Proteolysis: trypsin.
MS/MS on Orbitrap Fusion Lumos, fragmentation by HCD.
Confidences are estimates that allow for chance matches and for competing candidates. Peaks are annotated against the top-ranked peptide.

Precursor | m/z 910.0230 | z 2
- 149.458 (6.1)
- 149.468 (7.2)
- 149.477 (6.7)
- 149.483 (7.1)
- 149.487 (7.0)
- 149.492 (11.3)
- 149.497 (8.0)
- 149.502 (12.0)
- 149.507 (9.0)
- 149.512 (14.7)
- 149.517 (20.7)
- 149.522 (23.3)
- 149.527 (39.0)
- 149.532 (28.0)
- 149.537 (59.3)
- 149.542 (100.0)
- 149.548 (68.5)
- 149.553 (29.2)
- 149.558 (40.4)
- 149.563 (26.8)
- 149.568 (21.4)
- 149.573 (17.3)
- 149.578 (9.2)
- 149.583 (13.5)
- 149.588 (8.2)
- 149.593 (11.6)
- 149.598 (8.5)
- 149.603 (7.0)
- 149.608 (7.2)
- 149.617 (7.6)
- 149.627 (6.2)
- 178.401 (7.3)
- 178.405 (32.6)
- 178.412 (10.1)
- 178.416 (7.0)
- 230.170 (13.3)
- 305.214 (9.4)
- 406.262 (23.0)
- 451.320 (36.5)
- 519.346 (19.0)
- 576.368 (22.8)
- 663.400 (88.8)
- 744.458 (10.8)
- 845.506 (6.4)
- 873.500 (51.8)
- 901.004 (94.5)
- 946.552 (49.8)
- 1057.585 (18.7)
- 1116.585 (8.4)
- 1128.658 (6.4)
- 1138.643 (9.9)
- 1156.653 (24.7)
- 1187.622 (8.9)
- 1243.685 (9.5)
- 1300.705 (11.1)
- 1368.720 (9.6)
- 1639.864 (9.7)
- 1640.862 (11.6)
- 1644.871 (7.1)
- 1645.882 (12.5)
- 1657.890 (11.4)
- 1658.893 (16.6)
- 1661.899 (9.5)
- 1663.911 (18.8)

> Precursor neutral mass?
The neutral mass is 1818.031 Da, from (m/z − 1.00728) × 2.

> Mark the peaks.
451.320: y_1, 663.400: y_3, 946.552: y_6, 1243.685: y_9, 1300.705: y_10, 406.262: b_1, 519.346: b_2, 576.368: b_3, 744.458: b_5, 873.500: b_6, 1057.585: b_8, 1156.653: b_9, 1138.643: b_9-18, 845.506: a_6, 1128.658: a_9, 305.214: whole tag

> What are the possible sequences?
- (tmtpro)-TLGPAEPSVPDK(tmtpro), probability 0.99

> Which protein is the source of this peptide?
RING finger protein 37 (UBOX5, O94941), residues 101 to 112.